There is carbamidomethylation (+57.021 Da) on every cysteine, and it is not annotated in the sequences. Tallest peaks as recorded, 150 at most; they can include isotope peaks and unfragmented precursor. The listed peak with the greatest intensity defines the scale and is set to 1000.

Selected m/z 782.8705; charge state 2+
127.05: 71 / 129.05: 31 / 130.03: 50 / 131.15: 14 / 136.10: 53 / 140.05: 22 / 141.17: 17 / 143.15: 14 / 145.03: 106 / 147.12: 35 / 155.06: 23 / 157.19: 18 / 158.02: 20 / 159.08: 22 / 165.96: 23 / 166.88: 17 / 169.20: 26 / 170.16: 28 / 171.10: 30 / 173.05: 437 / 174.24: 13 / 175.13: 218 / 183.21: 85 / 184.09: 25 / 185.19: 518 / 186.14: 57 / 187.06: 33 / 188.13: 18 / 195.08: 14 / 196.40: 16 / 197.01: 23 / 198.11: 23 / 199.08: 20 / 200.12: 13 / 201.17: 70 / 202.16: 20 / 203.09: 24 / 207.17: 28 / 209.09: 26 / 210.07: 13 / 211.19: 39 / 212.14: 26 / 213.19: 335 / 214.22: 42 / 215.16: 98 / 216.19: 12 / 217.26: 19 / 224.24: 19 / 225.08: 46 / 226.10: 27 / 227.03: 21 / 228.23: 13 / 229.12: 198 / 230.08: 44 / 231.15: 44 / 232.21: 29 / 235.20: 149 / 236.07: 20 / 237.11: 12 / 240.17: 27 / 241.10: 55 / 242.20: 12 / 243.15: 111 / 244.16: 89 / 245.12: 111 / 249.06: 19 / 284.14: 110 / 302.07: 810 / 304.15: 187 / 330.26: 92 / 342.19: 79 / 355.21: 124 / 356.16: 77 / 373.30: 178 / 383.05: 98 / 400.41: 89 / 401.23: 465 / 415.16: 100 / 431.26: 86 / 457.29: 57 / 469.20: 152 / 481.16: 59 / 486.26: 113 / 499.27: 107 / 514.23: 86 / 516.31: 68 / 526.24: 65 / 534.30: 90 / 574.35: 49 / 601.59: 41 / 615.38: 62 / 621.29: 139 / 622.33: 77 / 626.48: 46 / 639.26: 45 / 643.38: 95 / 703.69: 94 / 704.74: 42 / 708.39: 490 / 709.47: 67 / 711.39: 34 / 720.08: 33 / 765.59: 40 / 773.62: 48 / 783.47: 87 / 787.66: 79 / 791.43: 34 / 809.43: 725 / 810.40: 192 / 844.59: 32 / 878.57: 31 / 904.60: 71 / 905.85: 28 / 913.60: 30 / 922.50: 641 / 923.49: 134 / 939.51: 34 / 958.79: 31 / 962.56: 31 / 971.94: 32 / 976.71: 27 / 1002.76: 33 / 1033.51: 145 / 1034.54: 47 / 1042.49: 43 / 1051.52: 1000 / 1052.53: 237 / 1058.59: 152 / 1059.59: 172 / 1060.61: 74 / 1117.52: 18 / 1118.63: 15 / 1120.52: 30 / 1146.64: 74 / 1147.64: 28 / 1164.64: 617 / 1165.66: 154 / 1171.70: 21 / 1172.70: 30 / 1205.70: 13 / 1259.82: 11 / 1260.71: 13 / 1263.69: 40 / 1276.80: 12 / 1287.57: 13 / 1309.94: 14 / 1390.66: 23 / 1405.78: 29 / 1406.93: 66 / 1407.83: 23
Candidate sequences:
1. GDEVIELTSSTEER (99%)
Error: +0.0 ppm; Protein match: Nucleotide-binding protein MSMEG_1165 (MSMEG_1165, A0QRM0); Residues: 45-58; Taxon: Mycolicibacterium smegmatis
Peak assignments: 1051.52: y9, 302.07: b3, 809.43: y7, 922.50: y8, 1164.64: y10, 708.39: y6, 401.23: b4, 173.05: b2, 1052.53: y9 13C, 175.13: y1, 810.40: y7 13C, 304.15: y2, 373.30: a4, 1165.66: y10 13C, 1033.51: y9-H2O, 621.29: y5, 923.49: y8 13C, 486.26: a5, 284.14: b3-H2O, 145.03: a2, 415.16: y3-H2O, 383.05: b4-H2O, 643.38: b6, 534.30: y4, 514.23: b5, 1146.64: y10-H2O, 516.31: y4-H2O, 709.47: y6 13C, 526.24: y9^2, 615.38: a6, 1263.69: y11, 791.43: y7-H2O, 1390.66: b13, 155.06: b2-H2O

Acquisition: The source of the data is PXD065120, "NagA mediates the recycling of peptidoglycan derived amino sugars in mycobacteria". Species of origin: Mycolicibacterium smegmatis. Recorded for this sample: material: whole cells; medium: Middlebrook 7H9; time: mid-exponential phase (OD600 0.8); genotype: wild type. enzyme=trypsin. Spectrometer: Orbitrap Fusion. Fragment masses are of low resolution, good to about 0.5 m/z.